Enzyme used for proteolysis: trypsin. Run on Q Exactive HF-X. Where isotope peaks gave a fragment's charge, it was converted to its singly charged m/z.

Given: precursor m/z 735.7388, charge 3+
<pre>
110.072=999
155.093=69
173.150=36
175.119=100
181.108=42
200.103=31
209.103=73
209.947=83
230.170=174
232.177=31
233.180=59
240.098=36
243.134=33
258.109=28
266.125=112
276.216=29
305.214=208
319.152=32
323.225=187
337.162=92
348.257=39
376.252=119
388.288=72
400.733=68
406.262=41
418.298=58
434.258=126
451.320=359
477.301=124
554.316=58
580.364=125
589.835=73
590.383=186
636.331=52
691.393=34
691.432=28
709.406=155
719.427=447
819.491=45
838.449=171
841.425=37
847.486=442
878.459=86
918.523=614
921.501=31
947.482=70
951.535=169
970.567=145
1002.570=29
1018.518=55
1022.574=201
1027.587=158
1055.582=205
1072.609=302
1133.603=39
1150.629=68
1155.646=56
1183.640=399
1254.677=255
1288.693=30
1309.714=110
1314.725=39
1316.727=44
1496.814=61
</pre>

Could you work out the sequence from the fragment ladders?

The 3+ precursor ion, m/z 735.7388, has neutral mass 2204.195 Da.

Take water plus a proton (19.018) as the start and read the y series from the C-terminus:
y1 451.320: +432.302 = K(+304.21)
y2 580.364: +129.044 = E
y3 709.406: +129.042 = E
y4 838.449: +129.043 = E
y5 951.535: +113.086 = L/I
y6 1022.574: +71.039 = A
y7 1150.629: +128.055 = Q
From the final y ion to the whole peptide (MH+): 1054.57 = a gap, not read here

b series read N-terminus first; origin at a proton (1.007):
b1 376.252: +375.245 = A with the terminal +304.21
b2 477.301: +101.049 = T
b3 590.383: +113.082 = L/I
b4 719.427: +129.044 = E
b5 847.486: +128.059 = Q
b6 918.523: +71.037 = A
b7 1055.582: +137.059 = H
b8 1183.640: +128.058 = Q
b9 1254.677: +71.037 = A
b11 1496.814: +242.137 = a gap that could be E + L/I
Delta (MH+ - H2O - last b): 690.38 = a gap, not read here

The peptide [TMTpro]-ATLEQAHQALEEEK[TMTpro] is the match, with a theoretical mass of 2204.193 Da. The ladders do not distinguish L from I.

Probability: 99%
Marked peaks:
451.320 y_1
580.364 y_2
709.406 y_3
838.449 y_4
951.535 y_5
1022.574 y_6
1150.629 y_7
376.252 b_1
477.301 b_2
590.383 b_3
719.427 b_4
847.486 b_5
918.523 b_6
1055.582 b_7
1183.640 b_8
1254.677 b_9
1496.814 b_11
691.393 y_3-H2O
1133.603 y_7-NH3
348.257 a_1
691.432 a_4
819.491 a_5
1027.587 a_7
1155.646 a_8
181.108 internal AH-CO
200.103 internal QA
209.103 internal AH
240.098 internal EQ-H2O
243.134 internal LE
258.109 internal EQ
266.125 internal HQ
337.162 internal QAH
110.072 H immonium
305.214 cleaved tag